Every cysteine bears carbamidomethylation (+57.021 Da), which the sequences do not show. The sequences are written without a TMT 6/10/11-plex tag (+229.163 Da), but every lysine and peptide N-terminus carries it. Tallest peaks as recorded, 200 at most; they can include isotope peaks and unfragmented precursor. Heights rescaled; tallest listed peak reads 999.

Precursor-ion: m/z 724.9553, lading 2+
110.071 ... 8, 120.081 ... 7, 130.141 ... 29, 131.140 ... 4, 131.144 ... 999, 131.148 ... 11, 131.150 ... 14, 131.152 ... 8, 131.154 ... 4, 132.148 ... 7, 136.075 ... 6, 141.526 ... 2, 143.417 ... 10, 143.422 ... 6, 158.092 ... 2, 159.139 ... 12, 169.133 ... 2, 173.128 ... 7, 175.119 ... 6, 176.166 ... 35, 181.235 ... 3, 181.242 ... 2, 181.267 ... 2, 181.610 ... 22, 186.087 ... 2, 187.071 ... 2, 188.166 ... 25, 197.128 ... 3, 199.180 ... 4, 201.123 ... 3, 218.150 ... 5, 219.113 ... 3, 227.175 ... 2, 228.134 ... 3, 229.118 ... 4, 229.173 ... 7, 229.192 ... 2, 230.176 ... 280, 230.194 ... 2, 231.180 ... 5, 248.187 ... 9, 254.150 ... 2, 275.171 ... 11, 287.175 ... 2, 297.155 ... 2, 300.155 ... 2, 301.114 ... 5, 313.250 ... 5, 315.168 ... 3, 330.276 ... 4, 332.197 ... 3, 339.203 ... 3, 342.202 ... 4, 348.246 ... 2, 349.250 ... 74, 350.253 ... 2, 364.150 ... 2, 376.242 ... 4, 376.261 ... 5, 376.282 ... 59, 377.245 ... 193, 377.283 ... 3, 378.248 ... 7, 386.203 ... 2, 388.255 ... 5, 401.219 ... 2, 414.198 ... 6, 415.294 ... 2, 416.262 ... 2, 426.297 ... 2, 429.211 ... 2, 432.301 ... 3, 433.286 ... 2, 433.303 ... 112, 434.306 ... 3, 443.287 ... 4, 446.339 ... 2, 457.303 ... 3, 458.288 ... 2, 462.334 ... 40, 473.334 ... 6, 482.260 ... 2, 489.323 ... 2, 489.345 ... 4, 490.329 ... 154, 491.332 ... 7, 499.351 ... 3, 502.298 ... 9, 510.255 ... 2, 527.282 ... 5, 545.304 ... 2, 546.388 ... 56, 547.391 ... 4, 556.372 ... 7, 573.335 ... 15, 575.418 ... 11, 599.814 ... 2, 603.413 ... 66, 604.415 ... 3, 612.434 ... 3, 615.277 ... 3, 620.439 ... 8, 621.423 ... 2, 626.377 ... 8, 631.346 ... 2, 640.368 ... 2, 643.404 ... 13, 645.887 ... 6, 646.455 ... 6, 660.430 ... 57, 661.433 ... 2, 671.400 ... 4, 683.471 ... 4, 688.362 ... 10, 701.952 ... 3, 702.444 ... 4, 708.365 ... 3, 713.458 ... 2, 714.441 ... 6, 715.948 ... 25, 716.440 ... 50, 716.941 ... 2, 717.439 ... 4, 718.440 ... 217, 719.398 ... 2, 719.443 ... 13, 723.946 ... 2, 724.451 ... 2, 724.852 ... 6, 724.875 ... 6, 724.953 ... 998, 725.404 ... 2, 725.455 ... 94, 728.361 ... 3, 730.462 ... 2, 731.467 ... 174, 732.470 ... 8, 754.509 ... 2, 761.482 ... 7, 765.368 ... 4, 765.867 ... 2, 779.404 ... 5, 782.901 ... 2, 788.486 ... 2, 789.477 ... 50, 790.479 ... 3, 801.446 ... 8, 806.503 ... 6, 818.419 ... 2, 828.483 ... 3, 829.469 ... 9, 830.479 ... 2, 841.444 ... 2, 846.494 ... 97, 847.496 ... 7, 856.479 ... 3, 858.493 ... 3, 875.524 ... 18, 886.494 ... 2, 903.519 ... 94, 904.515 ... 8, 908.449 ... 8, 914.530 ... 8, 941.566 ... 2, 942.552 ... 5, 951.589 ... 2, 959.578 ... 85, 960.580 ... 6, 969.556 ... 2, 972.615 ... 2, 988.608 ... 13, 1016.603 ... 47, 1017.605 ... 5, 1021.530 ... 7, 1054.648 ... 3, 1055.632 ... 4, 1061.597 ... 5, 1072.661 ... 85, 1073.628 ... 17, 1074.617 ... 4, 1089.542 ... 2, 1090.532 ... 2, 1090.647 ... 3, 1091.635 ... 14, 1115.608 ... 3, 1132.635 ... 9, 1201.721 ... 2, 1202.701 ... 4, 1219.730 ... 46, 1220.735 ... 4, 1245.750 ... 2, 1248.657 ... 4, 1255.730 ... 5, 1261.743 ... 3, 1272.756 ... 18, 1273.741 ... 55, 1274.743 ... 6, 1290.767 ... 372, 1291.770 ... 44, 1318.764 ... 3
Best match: FLLDANLGK [0.99]
Modifications: only the fixed ones
Molecular formula: C62[13C]8H115N13[15N]2O17
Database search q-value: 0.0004
Source protein: Pyruvate kinase II (pykA, P21599)
Position in protein: 94-102
Species: Escherichia coli
Identified fragments:
ion	m/z
y1	376.282
y2	433.303
y3	546.388
y4	660.430
y5	731.467
y6	846.494
y7	959.578
y8	1072.661
b1	377.245
b2	490.329
b3	603.413
b4	718.440
b5	789.477
b6	903.519
b7	1016.603
b8	1073.628
y4-17	643.404
y5-17	714.441
y6-18	828.483
y6-17	829.469
y7-18	941.566
y7-17	942.552
y8-18	1054.648
y8-17	1055.632
b6-17	886.494
a1	349.250
a2	462.334
a3	575.418
a5	761.482
a6	875.524
a7	988.608
parent-18(2+)	715.948
parent-17(2+)	716.440
parent(2+)	724.953
internal AN-28	158.092
internal AN	186.087
internal DA	187.071
internal LL-28	199.180
internal LD-28	201.123
internal LL	227.175
internal NL	228.134
internal LD	229.118
internal DAN	301.114
internal LLD	342.202
immonium F	120.081
reporter ion	130.141
reporter ion	131.140
reporter ion	131.144
reporter ion	131.148
reporter ion	131.150
reporter ion	131.152
a1 M+1	350.253
y1 M+1	377.283
b1 M+1	378.248
y2 M+1	434.306
b2 M+1	491.332
y3 M+1	547.391
b3 M+1	604.415
y4 M+1	661.433
parent-17(2+) M+1	716.941
b4 M+1	719.443
parent(2+) M+1	725.455
y5 M+1	732.470
b5 M+1	790.479
y6-17 M+1	830.479
y6 M+1	847.496
b6 M+1	904.515
y7 M+1	960.580
b7 M+1	1017.605

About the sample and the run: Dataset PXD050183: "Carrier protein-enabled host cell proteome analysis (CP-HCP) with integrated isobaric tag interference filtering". Sample organism: Escherichia coli. Recorded for this sample: strain: DH5-alpha; material: cell lysate digest; medium: LB broth. Enzyme: trypsin. Recorded with HCD fragmentation (instrument: Orbitrap Fusion).